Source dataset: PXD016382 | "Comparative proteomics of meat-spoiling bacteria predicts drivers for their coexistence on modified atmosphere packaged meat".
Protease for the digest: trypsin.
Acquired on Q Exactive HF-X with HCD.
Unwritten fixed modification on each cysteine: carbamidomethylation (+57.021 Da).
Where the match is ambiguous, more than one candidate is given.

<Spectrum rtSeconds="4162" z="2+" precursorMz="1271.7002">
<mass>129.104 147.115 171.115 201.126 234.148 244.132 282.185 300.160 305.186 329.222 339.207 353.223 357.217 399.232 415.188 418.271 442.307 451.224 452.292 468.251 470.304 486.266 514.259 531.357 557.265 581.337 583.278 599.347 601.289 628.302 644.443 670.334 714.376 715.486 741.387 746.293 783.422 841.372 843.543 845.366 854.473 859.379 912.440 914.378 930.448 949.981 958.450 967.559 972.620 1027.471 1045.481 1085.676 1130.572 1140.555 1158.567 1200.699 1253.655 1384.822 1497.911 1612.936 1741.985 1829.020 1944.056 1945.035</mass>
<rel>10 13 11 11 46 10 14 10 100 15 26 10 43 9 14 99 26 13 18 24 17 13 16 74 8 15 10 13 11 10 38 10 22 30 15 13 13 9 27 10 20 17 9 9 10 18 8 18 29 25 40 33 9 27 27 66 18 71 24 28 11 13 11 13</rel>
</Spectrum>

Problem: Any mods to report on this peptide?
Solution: No, nothing to report.

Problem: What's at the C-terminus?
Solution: Lysine, written K.

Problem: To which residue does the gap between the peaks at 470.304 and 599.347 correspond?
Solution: The observed gap, 129.043, agrees with the residue mass of glutamate (E), 129.043.

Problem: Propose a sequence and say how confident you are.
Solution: LSVGLEDSEDLIADLEQALLLASK
Conf.: 99%
Alternative assignments: none

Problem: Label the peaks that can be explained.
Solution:
  129.104 y(1)-H2O
  147.115 y(1)
  171.115 int. GL
  201.126 b(2)
  234.148 y(2)
  244.132 int. SVG
  282.185 b(3)-H2O
  300.160 int. GLE
  305.186 y(3)
  329.222 a(4)
  339.207 b(4)-H2O
  357.217 b(4)
  399.232 int. VGLE
  415.188 int. GLED
  418.271 y(4)
  442.307 a(5)
  452.292 b(5)-H2O
  470.304 b(5)
  531.357 y(5)
  581.337 b(6)-H2O
  599.347 b(6)
  644.443 y(6)
  714.376 b(7)
  715.486 y(7)
  843.543 y(8)
  912.440 b(9)-H2O
  930.448 b(9)
  1027.471 b(10)-H2O
  1045.481 b(10)
  1085.676 y(10)
  1130.572 a(11)
  1140.555 b(11)-H2O
  1158.567 b(11)
  1200.699 y(11)
  1384.822 y(13)
  1497.911 y(14)
  1612.936 y(15)
  1741.985 y(16)
  1829.020 y(17)
  1944.056 y(18)

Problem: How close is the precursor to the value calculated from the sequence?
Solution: The theoretical m/z is 1271.6785, which gives an error of +17.0 ppm.

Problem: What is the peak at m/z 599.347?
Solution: The peak at m/z 599.347 comes from b(6), that is, the first 6 residues (LSVGLE), charge 1+.